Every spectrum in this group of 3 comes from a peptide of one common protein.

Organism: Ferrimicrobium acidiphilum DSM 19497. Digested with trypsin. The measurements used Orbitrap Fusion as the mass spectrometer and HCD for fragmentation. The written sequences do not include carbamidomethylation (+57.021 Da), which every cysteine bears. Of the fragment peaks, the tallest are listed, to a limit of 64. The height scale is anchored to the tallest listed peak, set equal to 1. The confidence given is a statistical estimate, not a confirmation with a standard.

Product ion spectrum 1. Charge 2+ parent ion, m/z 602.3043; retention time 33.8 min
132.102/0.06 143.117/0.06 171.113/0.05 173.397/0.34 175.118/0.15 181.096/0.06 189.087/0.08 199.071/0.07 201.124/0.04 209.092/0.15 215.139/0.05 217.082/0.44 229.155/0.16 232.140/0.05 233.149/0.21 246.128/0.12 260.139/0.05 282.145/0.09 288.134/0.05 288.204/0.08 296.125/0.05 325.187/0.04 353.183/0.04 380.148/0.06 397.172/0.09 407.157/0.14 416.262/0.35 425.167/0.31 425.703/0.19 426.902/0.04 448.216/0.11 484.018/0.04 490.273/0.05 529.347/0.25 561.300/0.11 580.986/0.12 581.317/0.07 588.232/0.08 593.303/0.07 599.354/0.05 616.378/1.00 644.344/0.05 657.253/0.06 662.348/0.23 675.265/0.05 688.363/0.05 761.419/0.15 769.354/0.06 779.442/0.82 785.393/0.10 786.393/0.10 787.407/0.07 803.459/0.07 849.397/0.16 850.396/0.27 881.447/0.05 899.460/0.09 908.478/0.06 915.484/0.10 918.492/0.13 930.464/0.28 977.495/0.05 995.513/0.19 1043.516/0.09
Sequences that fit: {"[Gln->pyro-Glu]-QPSEYSIQLR": "confident, 99%"}
Annotation:
616.378	y5
779.442	y6
217.082	int SE
416.262	y3
425.167	b4
529.347	y4
995.513	y8
209.092	b2
175.118	y1
407.157	b4-H2O
397.172	a4
288.204	y2
588.232	b5
189.087	int SE-CO
593.303	parent-H2O²⁺
199.071	int SE-H2O
908.478	y7
380.148	int SEY
181.096	a2
657.253	b6-H2O
675.265	b6
296.125	b3
599.354	y5-NH3
201.124	int SI

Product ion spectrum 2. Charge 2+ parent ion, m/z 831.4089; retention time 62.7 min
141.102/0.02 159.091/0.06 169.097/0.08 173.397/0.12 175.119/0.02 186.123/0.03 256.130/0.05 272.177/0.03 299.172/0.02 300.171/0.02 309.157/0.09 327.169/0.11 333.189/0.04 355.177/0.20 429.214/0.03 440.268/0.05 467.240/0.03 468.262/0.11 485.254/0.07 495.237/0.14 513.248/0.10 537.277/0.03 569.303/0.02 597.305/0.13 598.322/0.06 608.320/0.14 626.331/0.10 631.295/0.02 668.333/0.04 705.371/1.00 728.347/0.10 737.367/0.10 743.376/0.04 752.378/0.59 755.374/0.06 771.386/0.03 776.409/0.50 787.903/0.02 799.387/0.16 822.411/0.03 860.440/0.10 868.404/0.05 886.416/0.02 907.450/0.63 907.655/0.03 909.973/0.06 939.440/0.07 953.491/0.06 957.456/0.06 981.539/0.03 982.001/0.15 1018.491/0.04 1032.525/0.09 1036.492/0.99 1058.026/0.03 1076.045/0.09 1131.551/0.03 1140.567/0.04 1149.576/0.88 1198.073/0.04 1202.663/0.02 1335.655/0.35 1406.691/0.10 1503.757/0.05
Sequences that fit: {"SAPAWLEMAPAGFSAR": "confident, 99%"}
Annotation:
705.371	y7
1036.492	y10
1149.576	y11
907.450	y9
752.378	y14²⁺
776.409	y8
1335.655	y12
355.177	int PAW
495.237	b5-H2O
608.320	y6
597.305	int PAWLE
327.169	b4
468.262	int PAWL
737.367	b7-H2O
513.248	b5
626.331	b6
728.347	int PAWLEM
1406.691	y13
309.157	b4-H2O
169.097	int AP
485.254	a5
939.440	b9-H2O
957.456	b9
159.091	immonium W
755.374	b7
1503.757	y14
256.130	b3
868.404	b8-H2O
668.333	y12²⁺
1018.491	y10-H2O
333.189	y3
743.376	y14-H2O²⁺
429.214	int WLE
537.277	y5
822.411	parent-H2O²⁺
272.177	int WL-CO
299.172	a4
300.171	int WL
886.416	b8
175.119	y1
787.903	y15²⁺
141.102	int AP-CO

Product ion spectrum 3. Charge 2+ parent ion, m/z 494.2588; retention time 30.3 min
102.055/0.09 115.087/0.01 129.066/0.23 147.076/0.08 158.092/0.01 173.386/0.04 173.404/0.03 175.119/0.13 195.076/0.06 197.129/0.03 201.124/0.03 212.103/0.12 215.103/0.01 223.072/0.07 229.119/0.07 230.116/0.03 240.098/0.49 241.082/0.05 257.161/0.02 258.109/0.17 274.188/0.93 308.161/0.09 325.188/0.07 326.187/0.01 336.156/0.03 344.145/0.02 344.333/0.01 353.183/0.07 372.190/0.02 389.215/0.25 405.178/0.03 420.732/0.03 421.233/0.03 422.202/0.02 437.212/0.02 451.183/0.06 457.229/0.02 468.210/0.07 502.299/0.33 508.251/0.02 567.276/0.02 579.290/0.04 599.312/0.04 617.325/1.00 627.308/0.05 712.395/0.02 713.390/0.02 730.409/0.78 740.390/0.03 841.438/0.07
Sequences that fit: {"EQIDLDVR": "confident, 99%"}
Annotation:
617.325	y5
274.188	y2
730.409	y6
240.098	b2-H2O
502.299	y4
389.215	y3
258.109	b2
175.119	y1
102.055	a1
841.438	y7-NH3
353.183	b3-H2O
229.119	int ID
468.210	b4-H2O
241.082	b2-NH3
421.233	y7-H2O²⁺ 13C
420.732	y7-H2O²⁺
201.124	int ID-CO
230.116	a2
257.161	y2-NH3
344.145	int DLD
713.390	y6-NH3
457.229	int IDLD
372.190	y3-NH3
712.395	y6-H2O
158.092	y1-NH3
215.103	int DV

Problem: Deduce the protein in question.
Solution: Small ribosomal subunit protein uS4 (rpsD, A0A0D8FYR5).

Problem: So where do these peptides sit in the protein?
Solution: QPSEYSIQLR (50-59), SAPAWLEMAPAGFSAR (168-183), EQIDLDVR (191-198).

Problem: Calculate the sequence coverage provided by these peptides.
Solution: Covered: 34 of 208 residues = 16%.